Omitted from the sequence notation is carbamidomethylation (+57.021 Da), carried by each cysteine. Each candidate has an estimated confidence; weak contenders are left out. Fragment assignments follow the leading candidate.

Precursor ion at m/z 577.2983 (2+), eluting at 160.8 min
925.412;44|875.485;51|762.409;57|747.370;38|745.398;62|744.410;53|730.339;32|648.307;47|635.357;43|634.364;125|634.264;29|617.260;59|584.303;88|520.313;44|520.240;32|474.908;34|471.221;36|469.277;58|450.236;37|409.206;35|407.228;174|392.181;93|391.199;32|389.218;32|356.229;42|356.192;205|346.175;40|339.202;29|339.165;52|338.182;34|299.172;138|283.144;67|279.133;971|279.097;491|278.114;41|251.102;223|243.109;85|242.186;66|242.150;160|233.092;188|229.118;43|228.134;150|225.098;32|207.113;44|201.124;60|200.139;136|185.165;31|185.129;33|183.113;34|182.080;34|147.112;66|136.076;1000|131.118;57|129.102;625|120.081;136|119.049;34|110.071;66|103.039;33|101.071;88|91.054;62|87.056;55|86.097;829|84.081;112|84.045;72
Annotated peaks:
* 182.08 = y1 +Y
* 279.13 = y2 +P
* 407.23 = y3 +K
* 520.31 = y4 +L
* 762.41 = y6 +QN
* 279.10 = b2 +YD
* 392.18 = b3 +L
* 520.24 = b4 +Q
* 747.37 = b6 +NL
* 389.22 = y3-H2O
* 617.26 = b5-NH3
* 730.34 = b6-NH3
* 251.10 = a2
* 200.14 = int. NL-CO
* 201.12 = int. DL-CO
* 228.13 = int. NL
* 229.12 = int. DL
* 242.15 = int. LQ
* 242.19 = int. LK
* 243.11 = int. QN
* 356.19 = int. LQN
* 356.23 = int. NLK
* 469.28 = int. LQNL
* 471.22 = int. DLQN
* 84.05 = immonium Q-NH3
* 84.08 = immonium K-NH3
* 86.10 = immonium L/I
* 87.06 = immonium N
* 101.07 = immonium Q
* 136.08 = immonium Y
Assignment: YDLQNLKPY
Assignment confidence: secure
Other candidates: -
Modifications: none
Chemical formula: C54H80N12O16
Error: +0.5 ppm
Matched intensity: 68%

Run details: Sample: Homo sapiens. Sample conditions: material: peripheral blood mononuclear cell nuclear extract; treatment: none (nuclear proteome); extract: nuclear extract, FASP digest; method: label-free, SAX fractionation; fraction: SAX pH 8. Which fragmentation method? HCD.